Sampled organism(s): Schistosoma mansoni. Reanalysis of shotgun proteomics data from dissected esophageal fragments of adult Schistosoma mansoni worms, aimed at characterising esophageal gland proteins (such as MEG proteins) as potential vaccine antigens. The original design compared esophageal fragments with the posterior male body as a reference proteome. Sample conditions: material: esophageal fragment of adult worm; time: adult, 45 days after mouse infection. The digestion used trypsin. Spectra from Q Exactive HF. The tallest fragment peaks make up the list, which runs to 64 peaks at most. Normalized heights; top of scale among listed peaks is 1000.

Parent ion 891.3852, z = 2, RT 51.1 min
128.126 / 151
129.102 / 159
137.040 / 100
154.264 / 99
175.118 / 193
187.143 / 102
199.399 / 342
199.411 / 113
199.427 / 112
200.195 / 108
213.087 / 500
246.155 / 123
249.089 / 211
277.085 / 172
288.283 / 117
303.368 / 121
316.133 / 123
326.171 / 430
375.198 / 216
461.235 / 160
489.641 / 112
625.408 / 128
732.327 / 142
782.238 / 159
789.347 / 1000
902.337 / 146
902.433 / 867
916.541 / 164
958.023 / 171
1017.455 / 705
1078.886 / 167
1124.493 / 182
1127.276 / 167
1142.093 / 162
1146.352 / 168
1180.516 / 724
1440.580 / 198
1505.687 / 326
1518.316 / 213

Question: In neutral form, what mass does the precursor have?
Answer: 1780.756 Da, calculated as (m/z − 1.00728) × 2.

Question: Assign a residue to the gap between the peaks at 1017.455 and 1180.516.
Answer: The peaks are 163.061 apart, matching tyrosine (Y) with residue mass 163.063.

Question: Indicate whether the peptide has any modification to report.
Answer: Yes. What should be reported: oxidation on M1.

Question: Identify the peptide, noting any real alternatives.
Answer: M[Oxidation]EPDLYDIGGNADEAR (99%)

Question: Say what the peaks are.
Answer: 789.347 = y8; 902.433 = y9; 1180.516 = y11; 1017.455 = y10; 213.087 = b2-CH4SO; 326.171 = PDL internal; 1505.687 = y14; 375.198 = y3; 249.089 = a2; 175.118 = y1; 277.085 = b2; 732.327 = y7; 246.155 = y2

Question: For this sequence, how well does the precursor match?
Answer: By calculation the m/z is 891.3860, which means an error of -0.9 ppm.

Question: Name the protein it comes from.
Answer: Nesprin-1 (A0A5K4FED1), residues 53 to 68 (other genes whose proteins hold it: 2).